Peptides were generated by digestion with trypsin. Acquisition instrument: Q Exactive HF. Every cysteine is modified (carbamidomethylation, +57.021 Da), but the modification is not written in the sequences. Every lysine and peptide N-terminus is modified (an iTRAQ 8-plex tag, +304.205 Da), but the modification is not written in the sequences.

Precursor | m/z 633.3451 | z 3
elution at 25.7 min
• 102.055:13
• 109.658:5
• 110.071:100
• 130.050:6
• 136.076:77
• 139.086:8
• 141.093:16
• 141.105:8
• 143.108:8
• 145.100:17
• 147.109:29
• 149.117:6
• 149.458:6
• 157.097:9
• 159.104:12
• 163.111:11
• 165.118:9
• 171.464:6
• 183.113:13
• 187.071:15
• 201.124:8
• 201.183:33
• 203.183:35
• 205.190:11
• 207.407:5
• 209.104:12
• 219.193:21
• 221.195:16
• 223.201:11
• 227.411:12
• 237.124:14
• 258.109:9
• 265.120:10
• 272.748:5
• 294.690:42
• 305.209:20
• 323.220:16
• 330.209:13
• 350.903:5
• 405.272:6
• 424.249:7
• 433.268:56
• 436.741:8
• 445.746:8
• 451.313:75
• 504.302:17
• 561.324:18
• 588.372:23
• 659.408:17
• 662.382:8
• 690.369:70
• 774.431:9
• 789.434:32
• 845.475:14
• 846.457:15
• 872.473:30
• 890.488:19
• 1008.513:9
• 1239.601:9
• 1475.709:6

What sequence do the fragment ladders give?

The 3+ precursor at m/z 633.3451 corresponds to a neutral mass of 1897.013 Da.

The y ions, taken from the C-terminus, build up from water plus a proton (19.018):
y1 451.313: +432.295 = K(+304.21)
y2 588.372: +137.059 = H
y3 659.408: +71.036 = A
y4 774.431: +115.023 = D
y5 845.475: +71.044 = A
Gap between the last y ion and the whole peptide (MH+): 1052.55 = residues not identified by this step

The b ladder begins at 1.007 (a proton) and is read from the N-terminus:
b1 433.268: +432.261 = Q with the terminal +304.21
b2 504.302: +71.034 = A
b3 561.324: +57.022 = G
b4 690.369: +129.045 = E
b5 789.434: +99.065 = V
b6 890.488: +101.054 = T
b(n) 1239.601: +349.113 = residues not identified by this step
Last b -> MH+ - H2O (whole peptide): 640.41 = residues not identified by this step

b 890.488 plus y 845.475 differs from the neutral mass plus two protons by 163.07 = Y

The matching sequence is QAGEVTYADAHK, which has a calculated mass of 1897.015 Da.

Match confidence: very high, 99%
Fragment assignments: y1 = 451.313 | y2 = 588.372 | y2²⁺ = 294.690 | y3 = 659.408 | y3²⁺ = 330.209 | y4 = 774.431 | y5 = 845.475 | b1 = 433.268 | b2 = 504.302 | b3 = 561.324 | b4 = 690.369 | b5 = 789.434 | b6 = 890.488 | b9 = 1239.601 | b6-H2O = 872.473 | a1 = 405.272 | internal GE = 187.071 | immonium E = 102.055 | immonium H = 110.071 | immonium Y = 136.076 | whole tag = 305.209